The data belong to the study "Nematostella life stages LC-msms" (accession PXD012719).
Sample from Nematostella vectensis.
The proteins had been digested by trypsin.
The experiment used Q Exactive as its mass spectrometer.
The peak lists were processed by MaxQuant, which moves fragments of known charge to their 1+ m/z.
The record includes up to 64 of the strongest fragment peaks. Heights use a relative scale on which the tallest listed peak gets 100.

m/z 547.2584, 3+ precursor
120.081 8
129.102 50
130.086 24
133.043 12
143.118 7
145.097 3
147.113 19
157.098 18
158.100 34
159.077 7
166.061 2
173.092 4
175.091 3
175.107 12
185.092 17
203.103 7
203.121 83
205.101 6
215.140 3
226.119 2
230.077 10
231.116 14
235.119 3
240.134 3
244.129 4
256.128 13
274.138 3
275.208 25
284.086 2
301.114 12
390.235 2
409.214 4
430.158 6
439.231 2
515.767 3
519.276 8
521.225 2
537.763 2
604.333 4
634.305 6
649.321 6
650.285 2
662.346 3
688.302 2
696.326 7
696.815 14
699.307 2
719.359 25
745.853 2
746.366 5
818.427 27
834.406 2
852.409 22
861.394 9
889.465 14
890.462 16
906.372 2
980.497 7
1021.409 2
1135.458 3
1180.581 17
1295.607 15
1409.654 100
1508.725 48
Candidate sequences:
1. MVNDAEKFADEDKK, secure
Calculated mass: 1638.7559 Da | Mass error: -1.6 ppm | Species: Nematostella vectensis | Order not shown by the fragments: A5-E6, F8-A9
Peak annotations:
120.081: imm. F
129.102: y1-H2O
130.086: y1-NH3
147.113: y1
203.121: a2
230.077: ND internal
231.116: b2
244.129: DK internal
275.208: y2
301.114: NDA internal
390.235: y3
430.158: NDAE internal
519.276: y4
634.305: y5
696.326: y12-H2O(2+)
696.815: y12-NH3(2+)
745.853: y13-H2O(2+)
834.406: y7-H2O
852.409: y7
980.497: y8
1180.581: y10
1295.607: y11
1409.654: y12
1508.725: y13